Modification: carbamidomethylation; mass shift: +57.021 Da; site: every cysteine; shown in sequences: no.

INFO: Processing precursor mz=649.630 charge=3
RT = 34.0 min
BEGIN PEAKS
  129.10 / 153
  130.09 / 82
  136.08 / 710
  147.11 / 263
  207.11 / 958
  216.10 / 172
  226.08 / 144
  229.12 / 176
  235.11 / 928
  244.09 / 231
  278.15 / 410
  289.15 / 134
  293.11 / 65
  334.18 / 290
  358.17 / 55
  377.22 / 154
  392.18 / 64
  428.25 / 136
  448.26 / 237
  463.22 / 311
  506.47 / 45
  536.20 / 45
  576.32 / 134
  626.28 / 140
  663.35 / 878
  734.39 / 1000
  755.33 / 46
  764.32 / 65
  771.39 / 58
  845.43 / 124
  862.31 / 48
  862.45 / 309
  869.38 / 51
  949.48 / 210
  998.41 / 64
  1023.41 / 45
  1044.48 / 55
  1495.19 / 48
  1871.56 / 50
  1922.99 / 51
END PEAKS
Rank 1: AYVEYENESQASQAVMK 99%
Modifications: none; Elemental formula: C83H127N21O31S; Monoisotopic mass: 1945.8728 Da; Matched intensity: 91%; Bonds covered: 14 of 16; Protein: Spliceosome associated factor 3, U4/U6 recycling protein (SART3, Q15020); Taxon: Homo sapiens; Residues whose order the peaks leave open: A1-Y2, N7-E8
Ion assignments:
147.11 → y(1)
278.15 → y(2)
377.22 → y(3)
448.26 → y(4)
576.32 → y(5)
663.35 → y(6)
734.39 → y(7)
862.45 → y(8)
949.48 → y(9)
235.11 → b(2)
334.18 → b(3)
463.22 → b(4)
626.28 → b(5)
755.33 → b(6)
998.41 → b(8)
129.10 → y(1)-18
130.09 → y(1)-17
845.43 → y(8)-17
207.11 → a(2)
216.10 → internal-SQ
226.08 → internal-EN-18
229.12 → internal-VE
244.09 → internal-EN
293.11 → internal-EY
358.17 → internal-ASQA
392.18 → internal-YVE
536.20 → internal-EYEN
136.08 → Imm-Y

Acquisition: The sample was taken from Homo sapiens. Fragment ions were generated by HCD.